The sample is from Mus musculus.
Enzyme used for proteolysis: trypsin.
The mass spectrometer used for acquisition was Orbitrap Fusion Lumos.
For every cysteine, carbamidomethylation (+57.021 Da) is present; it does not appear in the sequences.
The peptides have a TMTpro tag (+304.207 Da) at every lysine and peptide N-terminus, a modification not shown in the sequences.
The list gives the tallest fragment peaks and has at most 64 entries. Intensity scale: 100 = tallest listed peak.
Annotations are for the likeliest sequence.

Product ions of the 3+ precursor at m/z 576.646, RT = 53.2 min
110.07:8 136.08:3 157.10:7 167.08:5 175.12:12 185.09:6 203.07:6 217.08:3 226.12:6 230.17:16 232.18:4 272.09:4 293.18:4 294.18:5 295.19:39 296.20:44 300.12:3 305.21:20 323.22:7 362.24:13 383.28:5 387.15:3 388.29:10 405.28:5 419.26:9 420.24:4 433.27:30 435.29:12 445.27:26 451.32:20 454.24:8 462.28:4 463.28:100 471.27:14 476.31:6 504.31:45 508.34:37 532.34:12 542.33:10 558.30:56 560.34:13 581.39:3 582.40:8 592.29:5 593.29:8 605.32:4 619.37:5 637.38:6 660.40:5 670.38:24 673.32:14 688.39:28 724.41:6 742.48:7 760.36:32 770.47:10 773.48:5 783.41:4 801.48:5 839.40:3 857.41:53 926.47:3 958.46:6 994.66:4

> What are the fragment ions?
175.12,y1 +R
471.27,y4 +PQA
558.30,y5 +S
673.32,y6 +D
760.36,y7 +S
857.41,y8 +P
958.46,y9 +T
362.24,b1 +G
463.28,b2 +T
560.34,b3 +P
770.47,b5 +PL
454.24,y4-NH3
839.40,y8-H2O
445.27,b2-H2O
542.33,b3-H2O
435.29,a2
532.34,a3
742.48,a5
157.10,int PS-CO
167.08,int PS-H2O
185.09,int PS
203.07,int SD
226.12,int PQ
300.12,int PSD
387.15,int PSDS
305.21,cleaved tag

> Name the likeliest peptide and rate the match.
GTPPLTPSDSPQAR
Posterior probability: 99%

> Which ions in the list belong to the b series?
b1, b2, b3 and b5.

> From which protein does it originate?
Zinc finger CCHC domain-containing protein 8 (Zcchc8, Q9CYA6), residues 494 to 507.

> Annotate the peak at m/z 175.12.
The m/z 175.12 peak is y1, meaning the last residue (R), charge 1+.

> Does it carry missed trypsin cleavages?
The peptide contains none.